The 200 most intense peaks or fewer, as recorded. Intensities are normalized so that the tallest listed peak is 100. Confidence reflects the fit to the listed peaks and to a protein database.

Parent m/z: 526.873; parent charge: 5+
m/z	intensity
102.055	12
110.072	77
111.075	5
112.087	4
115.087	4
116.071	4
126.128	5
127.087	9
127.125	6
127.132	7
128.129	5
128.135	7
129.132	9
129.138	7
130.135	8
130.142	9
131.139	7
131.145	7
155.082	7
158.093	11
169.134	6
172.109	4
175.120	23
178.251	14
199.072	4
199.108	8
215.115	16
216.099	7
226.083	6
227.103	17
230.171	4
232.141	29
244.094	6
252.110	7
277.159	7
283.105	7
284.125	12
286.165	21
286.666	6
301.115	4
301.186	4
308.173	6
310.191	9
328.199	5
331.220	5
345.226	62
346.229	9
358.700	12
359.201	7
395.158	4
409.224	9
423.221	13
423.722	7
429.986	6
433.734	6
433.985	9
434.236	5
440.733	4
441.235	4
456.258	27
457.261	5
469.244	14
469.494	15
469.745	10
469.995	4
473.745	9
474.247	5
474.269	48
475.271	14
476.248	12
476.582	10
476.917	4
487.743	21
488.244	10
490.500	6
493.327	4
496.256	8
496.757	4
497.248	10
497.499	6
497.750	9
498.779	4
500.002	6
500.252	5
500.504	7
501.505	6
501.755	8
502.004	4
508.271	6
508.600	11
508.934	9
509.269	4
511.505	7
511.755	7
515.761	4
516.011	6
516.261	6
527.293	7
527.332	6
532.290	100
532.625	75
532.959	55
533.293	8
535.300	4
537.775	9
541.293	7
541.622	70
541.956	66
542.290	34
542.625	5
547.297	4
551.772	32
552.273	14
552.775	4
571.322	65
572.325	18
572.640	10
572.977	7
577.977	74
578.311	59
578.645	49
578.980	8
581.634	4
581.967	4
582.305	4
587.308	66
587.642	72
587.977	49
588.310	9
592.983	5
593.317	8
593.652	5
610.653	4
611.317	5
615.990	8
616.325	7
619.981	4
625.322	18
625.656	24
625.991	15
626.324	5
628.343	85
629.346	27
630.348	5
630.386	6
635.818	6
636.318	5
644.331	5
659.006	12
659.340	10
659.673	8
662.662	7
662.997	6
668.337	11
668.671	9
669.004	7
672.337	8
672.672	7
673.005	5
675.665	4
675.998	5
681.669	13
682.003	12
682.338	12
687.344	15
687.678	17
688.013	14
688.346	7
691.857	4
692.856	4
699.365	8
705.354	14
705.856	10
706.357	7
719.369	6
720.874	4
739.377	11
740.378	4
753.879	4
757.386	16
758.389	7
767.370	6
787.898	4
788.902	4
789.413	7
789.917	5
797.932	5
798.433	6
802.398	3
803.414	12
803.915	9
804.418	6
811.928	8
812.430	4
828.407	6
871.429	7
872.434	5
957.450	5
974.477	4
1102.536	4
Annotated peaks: 102.06 imm. E, 110.07 imm. H, 111.08 imm. H isotope, 112.09 imm. R-NH3, 126.13 reporter, 127.09 int(GP-CO), 127.13 reporter, 127.13 reporter, 128.13 reporter, 128.14 reporter, 129.13 reporter, 129.14 reporter, 130.14 reporter, 130.14 reporter, 131.14 reporter, 131.15 reporter, 155.08 int(GP), 158.09 y1-NH3, 175.12 y1, 199.11 int(PQ[+0.9840]-CO), 215.12 y2-NH3, 216.10 int(NE-CO), 226.08 int(NE-H2O), 227.10 int(PQ[+0.9840]), 230.17 cleaved tag, 232.14 y2, 244.09 int(NE), 252.11 int(HN), 283.11 int(NEG-H2O), 284.13 int(EGP), 286.17 y5^2+, 286.67 y5^2+ isotope, 301.12 int(NEG), 301.19 b3^2+, 328.20 y3-NH3, 331.22 b1, 345.23 y3, 346.23 y3 isotope, 358.70 b4^2+, 359.20 b4^2+ isotope, 423.22 b5^2+, 423.72 b5^2+ isotope, 456.26 y4-H2O, 457.26 y4-H2O isotope, 474.27 y4, 475.27 y4 isotope, 476.25 b10^3+, 476.58 b10^3+ isotope, 476.92 b10^3+ 2nd isotope, 487.74 b6^2+, 488.24 b6^2+ isotope, 508.60 b11^3+, 508.93 b11^3+ isotope, 509.27 b11^3+ 2nd isotope, 541.62 b12^3+, 541.96 b12^3+ isotope, 542.29 b12^3+ 2nd isotope, 542.63 b12^3+ 3rd isotope, 551.77 b7^2+, 552.27 b7^2+ isotope, 552.78 b7^2+ 2nd isotope, 571.32 y5, 572.33 y5 isotope, 587.31 b13^3+, 587.64 b13^3+ isotope, 587.98 b13^3+ 2nd isotope, 588.31 b13^3+ 3rd isotope, 611.32 y6-NH3, 625.32 b14^3+, 625.66 b14^3+ isotope, 625.99 b14^3+ 2nd isotope, 626.32 b14^3+ 3rd isotope, 628.34 y6, 629.35 y6 isotope, 630.35 y6 2nd isotope, 635.82 b9^2+, 636.32 b9^2+ isotope, 668.34 b15^3+, 668.67 b15^3+ isotope, 669.00 b15^3+ 2nd isotope, 687.34 b16^3+, 687.68 b16^3+ isotope, 688.01 b16^3+ 2nd isotope, 688.35 b16^3+ 3rd isotope, 699.37 b4-NH3, 705.35 b10-NH3^2+, 705.86 b10-NH3^2+ isotope, 706.36 b10-NH3^2+ 2nd isotope, 739.38 y7-H2O, 740.38 y7-H2O isotope, 753.88 b11-NH3^2+, 757.39 y7, 758.39 y7 isotope, 803.41 b12-NH3^2+, 803.92 b12-NH3^2+ isotope, 804.42 b12-NH3^2+ 2nd isotope, 811.93 b12^2+, 812.43 b12^2+ isotope, 828.41 b5-NH3, 871.43 y8, 872.43 y8 isotope, 957.45 b6-NH3, 974.48 b6, 1102.54 b7
What it could be: {"[+229.1629]-TNRDEEQPARPVHNEGPQ[+0.9840]IGR": "98%"}
Intensity explained: 62%
Bonds covered: 18 of 20
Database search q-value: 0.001
Protein: Protein translocase subunit SecA (secA, Q24MT3)
Protein's organism: Desulfitobacterium hafniense
Precursor neutral mass: 2629.329 Da
Order taken from the database: N2-R3, P8-A9

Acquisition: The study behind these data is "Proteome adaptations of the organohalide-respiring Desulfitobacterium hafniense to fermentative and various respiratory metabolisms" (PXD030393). The sample was prepared from Desulfitobacterium hafniense DCB-2. Proteolysis was carried out with trypsin. The instrument in this experiment was Orbitrap Fusion Lumos; ions were fragmented by HCD.